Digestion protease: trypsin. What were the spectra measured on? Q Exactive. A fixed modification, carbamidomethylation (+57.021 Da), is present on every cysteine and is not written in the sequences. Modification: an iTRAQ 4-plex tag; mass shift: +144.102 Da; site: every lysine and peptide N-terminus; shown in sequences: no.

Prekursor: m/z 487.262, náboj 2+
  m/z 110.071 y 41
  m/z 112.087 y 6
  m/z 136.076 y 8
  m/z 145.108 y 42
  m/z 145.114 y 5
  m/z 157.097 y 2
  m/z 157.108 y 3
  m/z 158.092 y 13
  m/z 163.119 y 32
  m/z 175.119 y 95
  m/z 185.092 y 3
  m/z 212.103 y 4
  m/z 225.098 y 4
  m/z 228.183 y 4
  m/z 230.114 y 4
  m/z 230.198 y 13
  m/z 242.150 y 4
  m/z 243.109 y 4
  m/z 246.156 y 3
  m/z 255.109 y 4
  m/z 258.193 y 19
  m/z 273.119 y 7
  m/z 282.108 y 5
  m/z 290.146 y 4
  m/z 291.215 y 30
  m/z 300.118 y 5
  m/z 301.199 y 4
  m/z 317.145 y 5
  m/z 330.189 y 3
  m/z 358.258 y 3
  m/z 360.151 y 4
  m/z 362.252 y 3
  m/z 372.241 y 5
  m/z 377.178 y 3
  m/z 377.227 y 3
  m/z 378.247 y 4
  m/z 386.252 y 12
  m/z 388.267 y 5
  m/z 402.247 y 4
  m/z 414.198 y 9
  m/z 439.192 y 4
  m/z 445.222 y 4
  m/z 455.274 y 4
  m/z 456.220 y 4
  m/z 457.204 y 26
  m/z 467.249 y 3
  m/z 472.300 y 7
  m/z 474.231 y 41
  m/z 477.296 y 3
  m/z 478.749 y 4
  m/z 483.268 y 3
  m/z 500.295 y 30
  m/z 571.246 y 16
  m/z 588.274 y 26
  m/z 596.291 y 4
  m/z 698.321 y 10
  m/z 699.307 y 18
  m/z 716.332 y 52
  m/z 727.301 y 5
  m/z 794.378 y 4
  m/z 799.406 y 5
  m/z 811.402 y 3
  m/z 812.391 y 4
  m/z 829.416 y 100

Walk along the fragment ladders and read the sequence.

The neutral mass of the precursor (m/z 487.262, 2+) is 972.509 Da.

y ions read from the C-terminal end; the starting point is water plus a proton (19.018):
y1 175.119: +156.101 = R
y2 290.146: +115.027 = D
y3 377.178: +87.032 = S
y4 474.231: +97.053 = P
y5 588.274: +114.043 = N
y6 716.332: +128.058 = Q
From the last y ion up to MH+: 257.18 = L/I with the terminal +144.10

b series, read from the N-terminus, starting from a proton (1.007):
b1 258.193: +257.186 = L/I with the terminal +144.10
b2 386.252: +128.059 = Q
b3 500.295: +114.043 = N
b 799.406: +299.111 = a gap (residues unknown)
Gap from the last b ion to MH+ - H2O: 156.10 = R

Sequence matched: LQNPSDR (theoretical mass 972.511 Da). Caveat: nothing in these steps tells L from I.

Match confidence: 99%
Fragment matches:
  112.087 imm R-NH3
  145.108 intact tag
  157.097 int PS-CO
  157.108 y_1-H2O
  158.092 y_1-NH3
  175.119 y_1
  185.092 int PS
  212.103 int NP
  230.198 a_1
  243.109 int QN
  258.193 b_1
  273.119 y_2-NH3
  282.108 int PSD-H2O
  290.146 y_2
  300.118 int PSD
  358.258 a_2
  360.151 y_3-NH3
  377.178 y_3
  386.252 b_2
  456.220 y_4-H2O
  457.204 y_4-NH3
  472.300 a_3
  474.231 y_4
  478.749 prec-NH3 2+
  483.268 b_3-NH3
  500.295 b_3
  571.246 y_5-NH3
  588.274 y_5
  698.321 y_6-H2O
  699.307 y_6-NH3
  716.332 y_6
  799.406 b_6